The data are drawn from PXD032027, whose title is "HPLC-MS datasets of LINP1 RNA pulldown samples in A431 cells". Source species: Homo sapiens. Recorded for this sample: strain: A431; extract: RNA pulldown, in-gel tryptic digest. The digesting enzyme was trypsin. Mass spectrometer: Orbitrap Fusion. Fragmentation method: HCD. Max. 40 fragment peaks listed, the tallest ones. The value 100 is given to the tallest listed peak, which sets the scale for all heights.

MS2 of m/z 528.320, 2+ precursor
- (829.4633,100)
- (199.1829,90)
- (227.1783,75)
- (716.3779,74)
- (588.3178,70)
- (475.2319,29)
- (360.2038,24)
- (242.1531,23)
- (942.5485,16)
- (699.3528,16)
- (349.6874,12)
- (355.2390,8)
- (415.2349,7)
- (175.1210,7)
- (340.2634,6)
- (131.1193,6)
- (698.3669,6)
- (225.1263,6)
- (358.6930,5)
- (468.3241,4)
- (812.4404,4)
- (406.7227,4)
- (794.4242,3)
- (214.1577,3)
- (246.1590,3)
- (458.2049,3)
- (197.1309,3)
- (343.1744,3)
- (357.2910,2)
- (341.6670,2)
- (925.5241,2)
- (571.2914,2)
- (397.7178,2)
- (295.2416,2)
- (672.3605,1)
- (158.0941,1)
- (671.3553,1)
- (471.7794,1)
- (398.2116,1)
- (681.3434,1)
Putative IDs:
- LLQIGNELR, probability 0.99
PTMs: none
Calculated monoisotopic mass: 1054.6135 Da
Share of listed intensity explained: 67%
Bonds covered: 5 of 8
Protein match: CREB3 regulatory factor (CREBRF, Q8IUR6)
Organism: Homo sapiens
Stretches of unproven order: G5-L8
Fragment annotation:
ion	m/z
y7	829.4633
a2	199.1829
b2	227.1783
y5	588.3178
LQ internal	242.1531
y8	942.5485
b3	355.2390
y7++	415.2349
y1	175.1210
b4	468.3241
y7-NH3	812.4404
y7-NH3++	406.7227
LQ-CO internal	214.1577
y8-NH3	925.5241
y5-NH3	571.2914
y1-NH3	158.0941
y8++	471.7794